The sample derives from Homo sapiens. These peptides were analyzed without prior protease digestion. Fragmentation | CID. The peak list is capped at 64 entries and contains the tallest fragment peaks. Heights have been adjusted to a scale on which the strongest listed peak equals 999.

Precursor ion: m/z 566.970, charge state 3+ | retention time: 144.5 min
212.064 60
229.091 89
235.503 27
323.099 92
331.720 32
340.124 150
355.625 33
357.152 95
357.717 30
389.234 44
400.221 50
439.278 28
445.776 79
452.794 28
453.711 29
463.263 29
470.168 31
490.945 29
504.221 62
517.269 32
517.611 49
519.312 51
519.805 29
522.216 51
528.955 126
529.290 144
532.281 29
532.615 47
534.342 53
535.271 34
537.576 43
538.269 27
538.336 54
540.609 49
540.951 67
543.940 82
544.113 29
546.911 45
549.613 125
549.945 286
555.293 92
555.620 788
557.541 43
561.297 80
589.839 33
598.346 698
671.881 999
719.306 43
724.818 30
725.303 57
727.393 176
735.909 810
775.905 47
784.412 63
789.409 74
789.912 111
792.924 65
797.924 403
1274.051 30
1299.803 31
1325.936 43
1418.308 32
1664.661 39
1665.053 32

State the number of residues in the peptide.
Length: 14 residues.

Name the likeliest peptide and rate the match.
NNQFASFIDKVRFL, high

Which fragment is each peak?
212.064: b2-17; 229.091: b2; 331.720: y5^2; 340.124: b3-17; 357.152: b3; 389.234: y6^2; 445.776: y7^2; 490.945: y12^3; 504.221: b4; 519.312: y8^2; 528.955: y13^3; 529.290: y13^3 M+1; 534.342: y4; 561.297: prec-17^3; 589.839: y10-17^2; 598.346: y10^2; 671.881: y11^2; 727.393: y12-17^2; 735.909: y12^2; 784.412: b13^2; 792.924: y13^2